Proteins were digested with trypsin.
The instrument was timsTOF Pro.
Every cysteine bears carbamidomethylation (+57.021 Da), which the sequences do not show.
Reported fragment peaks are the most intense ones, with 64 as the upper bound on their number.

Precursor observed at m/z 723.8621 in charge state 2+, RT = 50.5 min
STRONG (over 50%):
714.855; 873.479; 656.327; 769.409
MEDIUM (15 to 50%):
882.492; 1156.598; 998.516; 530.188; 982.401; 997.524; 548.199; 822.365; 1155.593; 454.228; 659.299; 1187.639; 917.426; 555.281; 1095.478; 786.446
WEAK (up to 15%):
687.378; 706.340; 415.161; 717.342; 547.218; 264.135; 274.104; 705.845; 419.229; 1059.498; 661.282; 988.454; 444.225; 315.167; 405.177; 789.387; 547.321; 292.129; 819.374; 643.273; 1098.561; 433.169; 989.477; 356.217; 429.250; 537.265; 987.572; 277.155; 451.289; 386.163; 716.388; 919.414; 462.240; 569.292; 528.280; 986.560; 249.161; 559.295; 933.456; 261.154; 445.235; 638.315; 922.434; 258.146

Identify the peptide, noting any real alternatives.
{"QYGTDLLTTYGSK": 0.99}

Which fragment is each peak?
[(264.135, "a2"), (274.104, "internal GTD"), (292.129, "b2"), (433.169, "b4-NH3"), (454.228, "y4"), (537.265, "y5-H2O"), (547.218, "b5-H2O"), (548.199, "b5-NH3"), (555.281, "y5"), (569.292, "y11-H2O++"), (638.315, "y6-H2O"), (656.327, "y6"), (661.282, "b6-NH3"), (714.855, "precursor-H2O++"), (769.409, "y7"), (882.492, "y8"), (997.524, "y9"), (1098.561, "y10"), (1155.593, "y11"), (1156.598, "y11 13C")]

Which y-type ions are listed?
y4, y5, y6, y7, y8, y9, y10 and y11.

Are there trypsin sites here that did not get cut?
No site was missed.

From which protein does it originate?
Protein arginine N-methyltransferase (XAT740_LOCUS36484, A0A815P4D6, Adineta ricciae), residues 42 to 54 (not unique: other genes encoding it, 2).